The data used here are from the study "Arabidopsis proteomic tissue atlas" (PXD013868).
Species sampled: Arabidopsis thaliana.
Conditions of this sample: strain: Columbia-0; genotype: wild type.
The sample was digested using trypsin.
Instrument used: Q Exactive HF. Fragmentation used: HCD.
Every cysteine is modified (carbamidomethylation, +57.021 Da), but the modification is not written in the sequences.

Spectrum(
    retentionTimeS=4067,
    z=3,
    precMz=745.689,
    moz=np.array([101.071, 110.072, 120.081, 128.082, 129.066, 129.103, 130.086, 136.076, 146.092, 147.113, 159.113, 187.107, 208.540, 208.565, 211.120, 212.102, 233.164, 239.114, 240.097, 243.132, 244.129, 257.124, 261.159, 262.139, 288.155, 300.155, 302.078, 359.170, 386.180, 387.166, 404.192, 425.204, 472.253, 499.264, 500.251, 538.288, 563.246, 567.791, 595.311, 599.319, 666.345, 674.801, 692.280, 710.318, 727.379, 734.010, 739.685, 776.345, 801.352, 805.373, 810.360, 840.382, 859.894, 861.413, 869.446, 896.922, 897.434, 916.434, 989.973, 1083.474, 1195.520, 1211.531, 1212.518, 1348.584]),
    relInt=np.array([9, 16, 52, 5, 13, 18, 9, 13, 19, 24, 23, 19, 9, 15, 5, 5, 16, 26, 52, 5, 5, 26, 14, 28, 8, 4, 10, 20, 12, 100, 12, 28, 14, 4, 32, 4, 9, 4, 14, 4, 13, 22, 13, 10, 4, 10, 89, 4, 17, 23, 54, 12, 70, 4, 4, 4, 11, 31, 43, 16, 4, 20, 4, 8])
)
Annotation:
y1	147.11
y2	262.14
y3	425.20
y4	538.29
y5	595.31
y6	666.35
y9	1083.47
y10	1211.53
y11	1348.58
y11 2+	674.80
y12 2+	710.32
y14 2+	810.36
y15 2+	859.89
y16 2+	916.43
y17 2+	989.97
b2	257.12
b3	404.19
y1-H2O	129.10
y1-NH3	130.09
y2-H2O	244.13
y14-H2O 2+	801.35
b2-H2O	239.11
b2-NH3	240.10
b3-H2O	386.18
b3-NH3	387.17
b4-H2O	499.26
b4-NH3	500.25
b5-NH3	599.32
b6-H2O	727.38
b8-H2O	869.45
b10-H2O 2+	567.79
b13-H2O 2+	776.35
b15-H2O 2+	840.38
b16-H2O 2+	896.92
a1	101.07
parent-H2O 3+	739.69
internal AG	129.07
internal FL-CO	233.16
internal FL	261.16
internal VEA	300.16
immonium H	110.07
immonium F	120.08
immonium Y	136.08
Best hit: QQFLVEAAHQCQEAGLYDK - 99%
Modified residues: only the fixed ones
Elemental formula: C97H147N27O32S
Share of listed intensity explained: 80%
Backbone bonds with an ion: 14 of 18
Measured neutral mass: 2234.045 Da
Residues the ladder does not order: E6-A7, C11-E13